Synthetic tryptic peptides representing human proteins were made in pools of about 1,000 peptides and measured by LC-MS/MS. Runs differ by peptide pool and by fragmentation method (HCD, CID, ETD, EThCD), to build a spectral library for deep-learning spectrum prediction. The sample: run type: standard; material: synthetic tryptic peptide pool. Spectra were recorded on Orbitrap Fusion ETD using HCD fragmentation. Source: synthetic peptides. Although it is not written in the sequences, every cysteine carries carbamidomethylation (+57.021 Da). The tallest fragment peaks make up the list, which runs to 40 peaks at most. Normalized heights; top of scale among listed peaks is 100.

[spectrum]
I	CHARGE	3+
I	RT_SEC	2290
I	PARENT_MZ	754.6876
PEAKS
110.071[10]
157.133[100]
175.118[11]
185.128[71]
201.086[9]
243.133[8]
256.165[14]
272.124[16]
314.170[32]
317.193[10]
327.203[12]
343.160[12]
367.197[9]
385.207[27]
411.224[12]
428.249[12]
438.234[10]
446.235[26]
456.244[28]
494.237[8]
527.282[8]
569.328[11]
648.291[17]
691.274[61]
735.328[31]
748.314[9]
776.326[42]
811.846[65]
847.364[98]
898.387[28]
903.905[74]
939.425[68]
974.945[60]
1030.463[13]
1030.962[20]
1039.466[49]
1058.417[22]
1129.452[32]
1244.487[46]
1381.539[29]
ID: ALEAALAAGLHDACYSSDEAAR
Probability correct: 0.99
PTMs: only the fixed ones
Formula: C94H148N28O35S
Mass error: +1.2 ppm
Bond coverage: 17 of 21
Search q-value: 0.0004
Observed mass: 2261.041 Da
Order not shown by the fragments: A1-L2, G9-L10, S17-D18
What each peak is:
y1 175.118
y3 317.193
y4 446.235
y6 648.291
y7 735.328
y8 898.387
y9 1058.417
y10 1129.452
y11 1244.487
y12 1381.539
y12^2 691.274
y14^2 776.326
y15^2 811.846
y16^2 847.364
y17^2 903.905
y18^2 939.425
y19^2 974.945
y20^2 1039.466
b2 185.128
b3 314.170
b4 385.207
b5 456.244
b6 569.328
y20-18^2 1030.463
b4-18 367.197
b5-18 438.234
a2 157.133
a5 428.249
int. EA 201.086
int. LE 243.133
int. AAL 256.165
int. EAA 272.124
int. AALA 327.203
immonium H 110.071
y20-18^2 M+1 1030.962